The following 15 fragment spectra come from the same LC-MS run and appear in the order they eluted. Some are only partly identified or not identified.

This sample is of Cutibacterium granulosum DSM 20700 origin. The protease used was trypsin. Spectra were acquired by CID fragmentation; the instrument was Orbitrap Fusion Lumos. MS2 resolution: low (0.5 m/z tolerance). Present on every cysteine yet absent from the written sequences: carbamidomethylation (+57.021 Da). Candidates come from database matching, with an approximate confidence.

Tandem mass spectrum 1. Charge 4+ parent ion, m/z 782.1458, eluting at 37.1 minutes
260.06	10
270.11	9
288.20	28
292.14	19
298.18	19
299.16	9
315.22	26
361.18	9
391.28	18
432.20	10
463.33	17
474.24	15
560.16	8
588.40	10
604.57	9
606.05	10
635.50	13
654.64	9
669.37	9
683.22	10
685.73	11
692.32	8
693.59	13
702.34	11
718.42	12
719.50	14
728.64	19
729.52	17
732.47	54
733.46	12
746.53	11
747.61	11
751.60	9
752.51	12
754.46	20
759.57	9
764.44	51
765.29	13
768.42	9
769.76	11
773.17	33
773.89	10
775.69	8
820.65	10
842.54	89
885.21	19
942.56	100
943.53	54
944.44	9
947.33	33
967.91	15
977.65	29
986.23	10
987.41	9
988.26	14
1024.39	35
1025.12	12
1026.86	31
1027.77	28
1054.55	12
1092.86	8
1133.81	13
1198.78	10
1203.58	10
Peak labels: y5 (463.33), y7 +GD (635.50), y8 +P (732.47), y10 +PL (942.56), y14^2+ (702.34), y20^2+ (986.23), y25^3+ (842.54), b2 +TW (288.20), b3 +W (474.24), b18^2+ (1024.39), b19^2+ +H (1092.86), y8 M+1 (733.46), y10 M+1 (943.53)
Top hit: TWWKPANDRPAPQSSPNLHPLPGDSTAGK (confidence 90%)
PTMs: none
Formula: C139H209N41O42
Backbone bonds with an ion: 10 of 28
Order taken from the database: T1-W2, P5-R9, P10-S15, P16-L18, P20-L21, G23-D24, S25-K29

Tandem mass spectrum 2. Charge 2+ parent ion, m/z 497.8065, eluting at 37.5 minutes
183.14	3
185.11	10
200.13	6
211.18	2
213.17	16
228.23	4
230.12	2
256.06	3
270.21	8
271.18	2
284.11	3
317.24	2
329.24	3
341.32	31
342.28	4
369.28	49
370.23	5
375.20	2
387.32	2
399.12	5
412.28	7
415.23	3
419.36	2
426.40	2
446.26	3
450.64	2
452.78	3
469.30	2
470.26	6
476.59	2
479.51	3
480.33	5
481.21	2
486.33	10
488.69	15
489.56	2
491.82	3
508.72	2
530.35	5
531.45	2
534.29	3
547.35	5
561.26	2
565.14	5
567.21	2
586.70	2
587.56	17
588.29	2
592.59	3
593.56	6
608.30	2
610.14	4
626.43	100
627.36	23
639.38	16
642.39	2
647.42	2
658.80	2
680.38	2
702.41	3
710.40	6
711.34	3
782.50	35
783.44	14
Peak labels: y3 +GPR (329.24), y6 +PTV (626.43), y8 +GV (782.50), b2 +LV (213.17), b3 +G (270.21), b4 +V (369.28), a2 (185.11), a4 (341.32), p-18^2+ (488.69), b4 M+1 (370.23), y6 M+1 (627.36), y8 M+1 (783.44)
Top hit: LVGVPTVGPR (confidence 98%)
PTMs: none
Formula: C45H79N13O12
Backbone bonds with an ion: 4 of 9
Order taken from the database: L1-V2, P5-V7, G8-R10

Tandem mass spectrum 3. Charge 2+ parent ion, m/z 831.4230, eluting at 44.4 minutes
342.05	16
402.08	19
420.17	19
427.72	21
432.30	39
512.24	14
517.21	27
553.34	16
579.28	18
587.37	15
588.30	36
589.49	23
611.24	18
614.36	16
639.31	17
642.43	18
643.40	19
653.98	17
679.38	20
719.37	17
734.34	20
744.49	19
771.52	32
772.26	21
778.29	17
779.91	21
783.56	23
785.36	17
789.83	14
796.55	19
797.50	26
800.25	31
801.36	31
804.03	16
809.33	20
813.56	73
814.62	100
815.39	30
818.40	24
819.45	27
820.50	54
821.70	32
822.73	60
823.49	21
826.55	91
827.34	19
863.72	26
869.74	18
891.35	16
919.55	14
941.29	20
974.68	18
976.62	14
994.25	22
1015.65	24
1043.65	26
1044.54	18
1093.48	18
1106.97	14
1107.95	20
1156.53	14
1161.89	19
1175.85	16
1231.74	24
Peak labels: y4 (432.30), y6 +PI (642.43), y8 +PS (826.55), b7-18 (614.36), b9-18 (818.40), p-18^2+ (822.73)
Top hit: LTASGAMGM[+15.9949]PSPISVAR (confidence 65%) or LTASGAM[+15.9949]GMPSPISVAR (confidence 25%)

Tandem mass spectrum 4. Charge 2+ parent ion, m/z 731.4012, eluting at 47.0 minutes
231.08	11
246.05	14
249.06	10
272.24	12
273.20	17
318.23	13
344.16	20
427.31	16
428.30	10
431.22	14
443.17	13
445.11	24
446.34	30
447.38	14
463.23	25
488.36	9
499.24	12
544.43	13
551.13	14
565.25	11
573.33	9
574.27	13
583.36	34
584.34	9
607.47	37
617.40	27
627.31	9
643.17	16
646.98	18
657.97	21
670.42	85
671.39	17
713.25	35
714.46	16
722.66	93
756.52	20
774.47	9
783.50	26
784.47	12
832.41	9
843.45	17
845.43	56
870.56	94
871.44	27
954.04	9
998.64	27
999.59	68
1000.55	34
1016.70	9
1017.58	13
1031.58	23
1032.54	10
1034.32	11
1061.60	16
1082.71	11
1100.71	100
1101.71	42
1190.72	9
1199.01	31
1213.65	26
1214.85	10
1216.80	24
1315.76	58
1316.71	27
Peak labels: y4 (446.34), y5 +H (583.36), y6 +S (670.42), y7 +L (783.50), y8 +S (870.56), y9 +E (999.59), y10 +T (1100.71), y10^2+ (551.13), y11 +I (1213.65), y11^2+ (607.47), y12^2+ +T (657.97), b2 +FT (249.06), b4 +IT (463.23), b11 (1216.80), b12 +V (1315.76), b2-18 (231.08), b3-18 (344.16), b5-18 (574.27), b7-18 (774.47), p-18^2+ (722.66), y5 M+1 (584.34), y6 M+1 (671.39), y7 M+1 (784.47), y8 M+1 (871.44), y9 M+1 (1000.55), y10 M+1 (1101.71), b12 M+1 (1316.71)
Top hit: FTITESLSHSLVK (confidence 99%)
PTMs: none
Formula: C66H108N16O21
Backbone bonds with an ion: 11 of 12
Protein: Rv2525c-like glycoside hydrolase-like domain-containing protein (L860_15120, A0A9X5LQY2)
Residues: 309-321
Order taken from the database: S10-L11

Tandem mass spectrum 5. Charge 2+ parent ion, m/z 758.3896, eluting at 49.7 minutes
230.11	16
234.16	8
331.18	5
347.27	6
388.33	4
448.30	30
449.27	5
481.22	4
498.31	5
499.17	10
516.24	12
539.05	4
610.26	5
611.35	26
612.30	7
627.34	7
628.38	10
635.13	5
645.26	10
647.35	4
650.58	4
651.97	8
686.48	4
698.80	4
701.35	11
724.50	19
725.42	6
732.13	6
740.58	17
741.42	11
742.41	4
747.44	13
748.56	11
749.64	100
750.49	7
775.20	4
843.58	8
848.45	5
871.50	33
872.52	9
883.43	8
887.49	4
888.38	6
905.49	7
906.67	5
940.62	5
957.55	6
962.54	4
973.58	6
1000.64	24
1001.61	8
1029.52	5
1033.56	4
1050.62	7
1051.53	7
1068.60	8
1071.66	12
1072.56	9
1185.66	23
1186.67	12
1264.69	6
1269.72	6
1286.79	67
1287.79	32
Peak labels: y2 +SK (234.16), y3 +I (347.27), y4 +T (448.30), y5 +Y (611.35), y6 +L (724.50), y7 +F (871.50), y8 +E (1000.64), y9 +A (1071.66), y10 +N (1185.66), y11 +T (1286.79), b2 +TQ (230.11), b3 +T (331.18), b5 +NA (516.24), b6 +E (645.26), b8 +FL (905.49), b9 +Y (1068.60), y11-17 (1269.72), b5-18 (498.31), b5-17 (499.17), b6-18 (627.34), b6-17 (628.38), b8-18 (887.49), b8-17 (888.38), b9-18 (1050.62), b11-18 (1264.69), p-18^2+ (749.64), y4 M+1 (449.27), y5 M+1 (612.30), y6 M+1 (725.42), y7 M+1 (872.52), b8 M+1 (906.67), y8 M+1 (1001.61), y9 M+1 (1072.56), y10 M+1 (1186.67), y11 M+1 (1287.79)
Top hit: TQTNAEFLYTISK (confidence 99%)
PTMs: none
Formula: C68H106N16O23
Backbone bonds with an ion: 10 of 12
Protein: Transcription termination factor Rho (rho, U1FFI1)
Residues: 650-662
Order taken from the database: T1-Q2, S12-K13

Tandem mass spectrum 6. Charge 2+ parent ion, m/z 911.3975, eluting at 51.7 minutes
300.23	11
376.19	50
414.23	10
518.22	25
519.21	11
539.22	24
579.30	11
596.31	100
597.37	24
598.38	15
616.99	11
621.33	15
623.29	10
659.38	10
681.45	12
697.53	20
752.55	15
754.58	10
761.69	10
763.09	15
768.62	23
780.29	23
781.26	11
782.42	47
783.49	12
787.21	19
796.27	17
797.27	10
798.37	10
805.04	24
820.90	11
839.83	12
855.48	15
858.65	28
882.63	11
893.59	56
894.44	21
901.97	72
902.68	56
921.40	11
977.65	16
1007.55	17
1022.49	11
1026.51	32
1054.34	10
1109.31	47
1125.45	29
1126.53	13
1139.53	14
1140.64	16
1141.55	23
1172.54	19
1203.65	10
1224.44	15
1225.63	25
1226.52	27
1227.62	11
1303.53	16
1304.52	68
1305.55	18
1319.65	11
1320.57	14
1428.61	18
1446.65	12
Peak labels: y9 (1054.34), y10 +A (1125.45), y11 +V (1224.44), b7 (697.53), b8 +A (768.62), b9 +S (855.48), p-18^2+ (901.97), y10 M+1 (1126.53)
Top hit: GKLSLVVASDDDEDDED (confidence 90%)
PTMs: none
Formula: C73H116N18O36
Backbone bonds with an ion: 4 of 16
Protein: Polyribonucleotide nucleotidyltransferase (pnp, U1F923)
Residues: 718-734
Order taken from the database: G1-V6, D10-D17

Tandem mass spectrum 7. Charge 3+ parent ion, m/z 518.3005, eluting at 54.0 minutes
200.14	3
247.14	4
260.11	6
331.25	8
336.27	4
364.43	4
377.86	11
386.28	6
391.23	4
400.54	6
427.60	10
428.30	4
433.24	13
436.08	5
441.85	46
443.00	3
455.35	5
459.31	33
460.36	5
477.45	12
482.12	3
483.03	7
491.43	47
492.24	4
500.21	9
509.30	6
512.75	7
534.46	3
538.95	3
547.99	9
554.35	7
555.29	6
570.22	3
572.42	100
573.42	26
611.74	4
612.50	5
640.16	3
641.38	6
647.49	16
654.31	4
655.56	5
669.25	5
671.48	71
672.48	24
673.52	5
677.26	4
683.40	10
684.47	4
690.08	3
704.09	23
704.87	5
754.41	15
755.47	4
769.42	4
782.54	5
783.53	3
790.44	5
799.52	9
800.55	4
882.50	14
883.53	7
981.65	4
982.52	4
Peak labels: y3 +ALK (331.25), y4 +Q (459.31), y5 +L (572.42), y6 +V (671.48), y6^2+ (336.27), y7 +Q (799.52), y9^2+ +EA (500.21), b4 (455.35), b6 +VE (683.40), b7 +A (754.41), b7^2+ (377.86), b8 +Q (882.50), b8^2+ (441.85), b9^2+ +V (491.43), b10^2+ +L (547.99), b12^2+ +QA (647.49), b13^2+ +L (704.09), y7-17 (782.54), y4 M+1 (460.36), y5 M+1 (573.42), y6 M+1 (672.48), b6 M+1 (684.47), b7 M+1 (755.47), y7-17 M+1 (783.53), y7 M+1 (800.55), b8 M+1 (883.53)
Top hit: IGHFVEAQVLQALK (confidence 99%)
PTMs: none
Formula: C72H117N19O19
Backbone bonds with an ion: 10 of 13
Protein: Pyridoxal 5'-phosphate synthase subunit PdxS (pdxS, A0A9X5LS62)
Residues: 95-108
Order taken from the database: I1-F4

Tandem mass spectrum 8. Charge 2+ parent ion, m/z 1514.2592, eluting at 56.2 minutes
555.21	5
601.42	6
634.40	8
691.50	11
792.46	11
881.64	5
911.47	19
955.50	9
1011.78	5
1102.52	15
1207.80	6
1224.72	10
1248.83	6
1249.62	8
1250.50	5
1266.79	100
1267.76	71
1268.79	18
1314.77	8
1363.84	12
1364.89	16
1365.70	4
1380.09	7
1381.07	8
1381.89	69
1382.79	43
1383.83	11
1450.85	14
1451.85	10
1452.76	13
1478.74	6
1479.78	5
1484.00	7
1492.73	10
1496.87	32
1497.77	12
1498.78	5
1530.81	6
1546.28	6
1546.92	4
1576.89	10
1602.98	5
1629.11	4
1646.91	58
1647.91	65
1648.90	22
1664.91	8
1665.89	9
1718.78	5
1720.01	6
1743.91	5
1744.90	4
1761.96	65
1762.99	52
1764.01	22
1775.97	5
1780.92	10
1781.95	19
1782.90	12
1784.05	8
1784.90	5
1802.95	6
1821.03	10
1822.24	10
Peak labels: y5 (601.42), y11 (1266.79), y12 +D (1381.89), y13 +D (1496.87), y15 +PA (1664.91), y16 +R (1821.03), b12 (1207.80), b13 +R (1363.84), b16 +PAD (1646.91), b17 +D (1761.96), b17^2+ (881.64), y9-17 (1011.78), y11-18 (1248.83), y12-17 (1364.89), y13-18 (1478.74), y15-17 (1647.91), y16-18 (1802.95), b17-18 (1743.91), y11 M+1 (1267.76), y12-17 M+1 (1365.70), y12 M+1 (1382.79), y13 M+1 (1497.77), y15-17 M+1 (1648.90), y15 M+1 (1665.89), b17 M+1 (1762.99)
Top hit: TVSGEVIASTFDRPADDHTQVAELAIER (confidence 60%)

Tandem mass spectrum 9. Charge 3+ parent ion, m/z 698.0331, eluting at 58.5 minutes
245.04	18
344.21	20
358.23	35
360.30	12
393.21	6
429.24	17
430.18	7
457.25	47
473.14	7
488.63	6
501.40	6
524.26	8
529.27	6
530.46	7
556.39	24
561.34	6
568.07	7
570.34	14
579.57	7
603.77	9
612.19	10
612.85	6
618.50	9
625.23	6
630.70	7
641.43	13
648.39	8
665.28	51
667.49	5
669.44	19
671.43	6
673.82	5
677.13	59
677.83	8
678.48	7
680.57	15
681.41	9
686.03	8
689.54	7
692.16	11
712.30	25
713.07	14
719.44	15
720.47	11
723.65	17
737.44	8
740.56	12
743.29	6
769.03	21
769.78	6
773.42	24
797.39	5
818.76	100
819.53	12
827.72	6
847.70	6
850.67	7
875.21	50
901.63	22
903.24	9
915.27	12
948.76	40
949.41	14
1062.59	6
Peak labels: y13^2+ (677.13), y14^2+ +A (712.30), y15^2+ +I (769.03), y16^2+ +V (818.76), y17^2+ +I (875.21), y18^2+ +F (948.76), y19^3+ +P (665.28), b3 +VPF (344.21), b4 +I (457.25), b5 +V (556.39), b6 +I (669.44), b7 +A (740.56), b8 +G (797.39), a6 (641.43), y12^2+ or y6-18 (648.39), p-18^3+ (692.16)
Top hit: VPFIVIAGGEDRDGGTVSFR (confidence 90%)
PTMs: none
Formula: C93H146N26O29
Backbone bonds with an ion: 8 of 19
Protein: Threonine--tRNA ligase (thrS, A0A9X5LV16)
Residues: 623-642
Order taken from the database: G9-R20

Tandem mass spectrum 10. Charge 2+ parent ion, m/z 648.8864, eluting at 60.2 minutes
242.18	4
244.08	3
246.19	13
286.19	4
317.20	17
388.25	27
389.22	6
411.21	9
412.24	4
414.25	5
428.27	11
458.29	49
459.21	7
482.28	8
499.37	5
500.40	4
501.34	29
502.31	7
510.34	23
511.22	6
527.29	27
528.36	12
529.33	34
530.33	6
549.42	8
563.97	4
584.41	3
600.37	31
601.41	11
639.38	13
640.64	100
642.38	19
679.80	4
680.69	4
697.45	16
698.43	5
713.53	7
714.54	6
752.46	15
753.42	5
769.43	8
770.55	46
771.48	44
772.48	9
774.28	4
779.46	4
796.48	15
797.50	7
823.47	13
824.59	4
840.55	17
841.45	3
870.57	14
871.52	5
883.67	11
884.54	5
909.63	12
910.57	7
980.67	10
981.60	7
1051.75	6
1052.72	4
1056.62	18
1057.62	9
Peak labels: y2 +AR (246.19), y3 +A (317.20), y4 +A (388.25), y5 +L (501.34), y6 +V (600.37), y7 +L (713.53), y8 +G (770.55), y9 +L (883.67), y11^2+ +DQ (563.97), b3 +VAD (286.19), b4 +Q (414.25), b5 +L (527.29), b6 +G (584.41), b7 +L (697.45), b8 +V (796.48), b9 +L (909.63), b10 +A (980.67), b11 +A (1051.75), y8-18 (752.46), b5-17 (510.34), b8-17 (779.46), a5 (499.37), y4 M+1 (389.22), y5 M+1 (502.31), b5-17 M+1 (511.22), b5 M+1 (528.36), y6 M+1 (601.41), b7 M+1 (698.43), b8 M+1 (797.50), y9 M+1 (884.54), b9 M+1 (910.57), b10 M+1 (981.60), b11 M+1 (1052.72)
Top hit: VADQLGLVLAAAR (confidence 99%)
PTMs: none
Formula: C57H101N17O17
Backbone bonds with an ion: 10 of 12
Protein: Holliday junction branch migration complex subunit RuvB (ruvB, A0A9X5LUD2)
Residues: 35-47
Order taken from the database: V1-A2, A12-R13

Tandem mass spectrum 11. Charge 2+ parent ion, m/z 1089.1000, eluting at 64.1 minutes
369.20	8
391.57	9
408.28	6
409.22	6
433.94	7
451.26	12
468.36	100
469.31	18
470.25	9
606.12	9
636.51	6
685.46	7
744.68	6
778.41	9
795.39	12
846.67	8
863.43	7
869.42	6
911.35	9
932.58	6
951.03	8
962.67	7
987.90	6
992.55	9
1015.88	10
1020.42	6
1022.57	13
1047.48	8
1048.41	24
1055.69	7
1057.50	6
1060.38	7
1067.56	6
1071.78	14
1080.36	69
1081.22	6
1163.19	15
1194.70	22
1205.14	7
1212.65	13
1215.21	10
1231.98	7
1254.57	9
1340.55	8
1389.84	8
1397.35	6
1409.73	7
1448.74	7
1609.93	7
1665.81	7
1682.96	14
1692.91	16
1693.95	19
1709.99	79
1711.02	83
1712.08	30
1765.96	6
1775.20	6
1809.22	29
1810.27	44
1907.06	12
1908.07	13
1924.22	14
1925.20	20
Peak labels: y4 (468.36), y7 +VVE (795.39), y17 (1809.22), y18 +D (1924.22), y18^2+ (962.67), b3 +RPD (369.20), b6 +TSQ (685.46), b8 +LA (869.42), b11 +TEL (1212.65), b16 (1709.99), y4-17 (451.26), y7-17 (778.41), y18-17 (1907.06), b11-18 (1194.70), b16-17 (1692.91), p-18^2+ (1080.36), y4 M+1 (469.31), b16-17 M+1 (1693.95), b16 M+1 (1711.02), y18-17 M+1 (1908.07), y18 M+1 (1925.20)
Top hit: RPDTSQLATELGLVVEPPVR (confidence 90%)
PTMs: none
Formula: C95H161N27O31
Backbone bonds with an ion: 7 of 19
Order taken from the database: R1-P2, T4-Q6, L7-A8, T9-L11, G12-L13, V14-E16, P17-R20

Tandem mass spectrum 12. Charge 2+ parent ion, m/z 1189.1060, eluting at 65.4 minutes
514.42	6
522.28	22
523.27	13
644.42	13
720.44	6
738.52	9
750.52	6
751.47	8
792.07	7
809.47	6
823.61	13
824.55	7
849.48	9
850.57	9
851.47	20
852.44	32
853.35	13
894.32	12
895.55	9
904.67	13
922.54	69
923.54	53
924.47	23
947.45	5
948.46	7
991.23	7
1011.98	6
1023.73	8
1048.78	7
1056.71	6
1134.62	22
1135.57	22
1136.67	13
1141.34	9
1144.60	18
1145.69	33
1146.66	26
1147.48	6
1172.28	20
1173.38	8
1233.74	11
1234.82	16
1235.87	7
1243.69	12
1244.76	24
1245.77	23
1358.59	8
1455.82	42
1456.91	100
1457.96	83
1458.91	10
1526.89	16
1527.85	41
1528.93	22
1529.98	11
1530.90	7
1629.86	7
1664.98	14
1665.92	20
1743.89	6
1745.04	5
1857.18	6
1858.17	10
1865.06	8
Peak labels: y4 (522.28), y6 +LD (750.52), y7 +V (849.48), y8 +V (948.46), y10 +PV (1144.60), y11 +V (1243.69), y13 +PD (1455.82), y14 +A (1526.89), b5 (514.42), b8 +AEH (851.47), b9 +A (922.54), b11 +PD (1134.62), b12 +V (1233.74), y19-18^2+ (1023.73), y15-18^2+ or a8 (823.61)
Top hit: IAESLAEHAPDVPVVVLDTMDR (confidence 90%)
PTMs: none
Formula: C103H169N27O35S
Backbone bonds with an ion: 9 of 21
Protein: UDP-N-acetylmuramoylalanine--D-glutamate ligase (murD, A0A9X5LUX9)
Residues: 418-439
Order taken from the database: I1-L5, A6-H8, P10-D11, P13-V14, L17-D18, T19-R22

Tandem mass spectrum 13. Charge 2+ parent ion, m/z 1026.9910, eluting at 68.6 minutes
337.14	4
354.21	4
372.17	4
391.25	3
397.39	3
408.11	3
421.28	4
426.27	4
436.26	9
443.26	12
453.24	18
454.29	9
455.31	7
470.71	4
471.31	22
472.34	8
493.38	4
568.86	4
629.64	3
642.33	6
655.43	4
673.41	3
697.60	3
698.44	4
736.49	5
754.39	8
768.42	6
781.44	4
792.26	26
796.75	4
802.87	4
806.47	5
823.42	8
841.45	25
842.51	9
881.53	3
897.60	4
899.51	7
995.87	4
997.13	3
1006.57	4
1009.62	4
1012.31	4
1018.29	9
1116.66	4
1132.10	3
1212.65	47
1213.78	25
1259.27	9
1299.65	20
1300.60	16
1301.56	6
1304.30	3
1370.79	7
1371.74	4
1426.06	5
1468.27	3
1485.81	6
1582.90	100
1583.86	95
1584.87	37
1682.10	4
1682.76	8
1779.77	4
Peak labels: y3 +FVR (421.28), y7 (899.51), y10 +PSE (1212.65), y11 +S (1299.65), y12 +A (1370.79), y14 +PD (1582.90), y14^2+ (792.26), b4 (372.17), b5 +V (471.31), b8 +PDA (754.39), b9 +S (841.45), b17 (1779.77), y7-18 (881.53), b4-18 (354.21), b5-18 (453.24), b8-18 (736.49), b9-18 (823.42), a5 (443.26), a7 (655.43), p-18^2+ (1018.29), b5 M+1 (472.34), b9 M+1 (842.51), y10 M+1 (1213.78), y11 M+1 (1300.60), y12 M+1 (1371.74), y14 M+1 (1583.86)
Top hit: SVGQVPDASPSEAMEFFVR (confidence 99%)
PTMs: none
Formula: C90H137N23O30S
Backbone bonds with an ion: 8 of 18
Order taken from the database: S1-Q4, P6-D7, P10-E12, A13-F16, V18-R19

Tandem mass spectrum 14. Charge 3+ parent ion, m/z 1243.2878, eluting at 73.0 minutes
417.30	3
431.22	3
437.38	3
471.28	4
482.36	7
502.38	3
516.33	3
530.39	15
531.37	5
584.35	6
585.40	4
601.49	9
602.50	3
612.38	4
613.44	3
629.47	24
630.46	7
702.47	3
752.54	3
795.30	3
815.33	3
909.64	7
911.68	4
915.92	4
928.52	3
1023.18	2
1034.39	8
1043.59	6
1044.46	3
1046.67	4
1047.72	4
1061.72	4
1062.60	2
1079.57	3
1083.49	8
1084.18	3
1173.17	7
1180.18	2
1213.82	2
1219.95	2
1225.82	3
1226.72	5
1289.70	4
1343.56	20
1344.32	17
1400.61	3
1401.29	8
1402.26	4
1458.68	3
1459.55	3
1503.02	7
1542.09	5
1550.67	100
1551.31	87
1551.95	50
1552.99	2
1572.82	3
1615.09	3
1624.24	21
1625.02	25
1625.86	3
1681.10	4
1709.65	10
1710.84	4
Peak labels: y6 (612.38), y9 +PEA (909.64), y10 +H (1046.67), y12 +QD (1289.70), y24^2+ (1343.56), y28^2+ (1550.67), y29^2+ +F (1624.24), b5 (482.36), b6 +F (629.47), b9 +PSD (928.52), b10 +D (1043.59), a6 (601.49), b6 M+1 (630.46), b10 M+1 (1044.46)
Top hit: LVVGLFPSDDPETNAEQAQQWLQDHPEAPGGLIR (confidence 90%)
PTMs: none
Formula: C165H251N45O54
Backbone bonds with an ion: 8 of 33
Protein: Aminopeptidase N (L860_00670, A0A9X5R3L7)
Residues: 799-832
Order taken from the database: L1-L5, P7-D9, P11-L22, Q23-D24, P26-A28, P29-R34

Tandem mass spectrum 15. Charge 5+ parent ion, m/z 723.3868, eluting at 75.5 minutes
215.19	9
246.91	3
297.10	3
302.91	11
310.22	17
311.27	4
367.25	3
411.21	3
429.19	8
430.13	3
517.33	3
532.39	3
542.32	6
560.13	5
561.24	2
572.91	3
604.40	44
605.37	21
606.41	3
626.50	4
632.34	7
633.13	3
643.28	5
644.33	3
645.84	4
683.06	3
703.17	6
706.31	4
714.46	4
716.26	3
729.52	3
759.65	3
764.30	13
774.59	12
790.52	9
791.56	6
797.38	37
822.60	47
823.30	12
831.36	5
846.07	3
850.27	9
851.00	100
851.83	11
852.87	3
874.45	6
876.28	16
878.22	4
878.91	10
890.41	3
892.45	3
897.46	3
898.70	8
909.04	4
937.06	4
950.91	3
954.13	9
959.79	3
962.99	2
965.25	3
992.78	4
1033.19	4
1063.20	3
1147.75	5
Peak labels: y5 (604.40), y7 +SV (790.52), b2 +LT (215.19), b4 +IT (429.19), b3-18 (310.22), b4-18 (411.21), b5-18 (542.32), y5^2+ or y2 (302.91), b4 M+1 (430.13), y5 M+1 (605.37), y7 M+1 (791.56)
Top hit: LTITMTFDELKPTLDQAYKDIASQVSVPGFRK (confidence 90%)
PTMs: none
Formula: C163H262N40O50S
Backbone bonds with an ion: 4 of 31
Protein: Trigger factor (tig, U1FFQ4)
Residues: 15-46
Order taken from the database: L1-T2, I3-T4, M5-V25, S26-V27, P28-K32